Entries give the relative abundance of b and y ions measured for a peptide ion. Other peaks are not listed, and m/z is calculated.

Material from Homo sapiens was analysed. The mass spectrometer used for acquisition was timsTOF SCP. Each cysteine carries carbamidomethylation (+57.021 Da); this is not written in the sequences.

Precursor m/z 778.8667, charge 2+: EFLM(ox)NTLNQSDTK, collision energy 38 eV
277.1183 100 b2
450.2195 26 y4
537.2377 39 b4
651.2807 68 b5
692.3210 74 y6
805.4050 47 y7

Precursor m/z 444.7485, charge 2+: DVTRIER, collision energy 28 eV
215.1026 69 b2
304.1616 28 y2
316.1503 100 b3
417.2456 81 y3
472.2514 88 b4
585.3355 19 b5
674.3944 79 y5
714.3781 78 b6

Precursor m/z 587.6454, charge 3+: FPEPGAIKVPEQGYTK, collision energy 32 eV
245.1284 74 b2
374.1711 52 b3
411.2238 55 y3
411.7032 72 y7 2+
461.2375 55 y8 2+
468.2453 62 y4
470.2686 53 b9 2+
471.2238 57 b4
528.2453 41 b5
581.8270 71 y10 2+
596.3038 55 y5
599.2824 79 b6
647.3455 68 b12 2+
694.3826 100 y13 2+
712.3665 38 b7
725.3464 43 y6
757.3879 52 b14 2+
758.9039 61 y14 2+
807.4303 73 y15 2+
807.9117 78 b15 2+
822.3992 43 y7
840.4614 49 b8
921.4677 33 y8
939.5298 46 b9
1049.5626 59 y9

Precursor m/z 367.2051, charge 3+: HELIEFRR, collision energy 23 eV
380.1928 55 b3
417.2532 51 y6 2+
478.2885 77 y3
481.7745 100 y7 2+
493.2769 56 b4
607.3311 96 y4

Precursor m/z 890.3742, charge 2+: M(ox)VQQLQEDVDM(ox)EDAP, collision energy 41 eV
302.1347 39 y3
375.1697 42 b3
431.1772 73 y4
503.2282 82 b4
578.2126 58 y5
616.3123 100 b5
693.2396 63 y6
744.3709 46 b6
873.4135 84 b7
907.3350 69 y8
988.4404 18 b8
1036.3776 38 y9
1087.5088 56 b9
1202.5358 40 b10
1664.6779 42 b14

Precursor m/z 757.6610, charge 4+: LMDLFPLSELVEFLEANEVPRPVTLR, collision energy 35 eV
360.1588 72 b3
419.7665 90 y7 2+
469.3007 50 y8 2+
473.2428 78 b4
620.3112 39 b5
626.3621 95 y11 2+
690.8834 83 y12 2+
717.3640 45 b6
747.4254 100 y13 2+
820.9596 71 y14 2+
885.4809 56 y15 2+
935.0151 88 y16 2+
991.5571 97 y17 2+
1046.5227 33 b9
1099.5944 77 y19 2+
1258.6752 19 b11
1534.7861 8 b13

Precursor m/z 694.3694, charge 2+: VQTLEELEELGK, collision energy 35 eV
228.1343 63 b2
317.2183 68 y3
329.1819 90 b3
446.2609 57 y4
571.3086 58 b5
575.3035 100 y5
688.3876 80 y6
700.3512 65 b6
817.4302 30 y7
946.4728 86 y8
1059.5569 49 y9
1160.6045 32 y10

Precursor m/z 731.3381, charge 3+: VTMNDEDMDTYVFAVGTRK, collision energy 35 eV
316.1979 100 y6 2+
389.7321 59 y7 2+
439.2664 57 y8 2+
446.2068 40 b4
461.2831 66 y4
520.7980 71 y9 2+
560.3515 51 y5
561.2337 56 b5
628.8353 69 y11 2+
631.3886 43 y6
751.8690 78 y13 2+
778.4570 78 y7
816.3903 64 y14 2+
873.9038 56 y15 2+
877.5254 46 y8
930.9253 73 y16 2+
996.4455 68 y17 2+
1040.5887 7 y9
1046.9694 88 y18 2+
1152.4183 83 b10
1387.7039 43 y12

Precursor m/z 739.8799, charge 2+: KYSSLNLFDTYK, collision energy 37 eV
292.1656 49 b2
310.1761 100 y2
379.1976 81 b3
411.2238 43 y3
466.2296 44 b4
526.2507 45 y4
579.3137 45 b5
673.3192 26 y5
693.3566 57 b6
806.4407 43 b7
900.4462 42 y7
1013.5302 60 y8
1187.5942 37 y10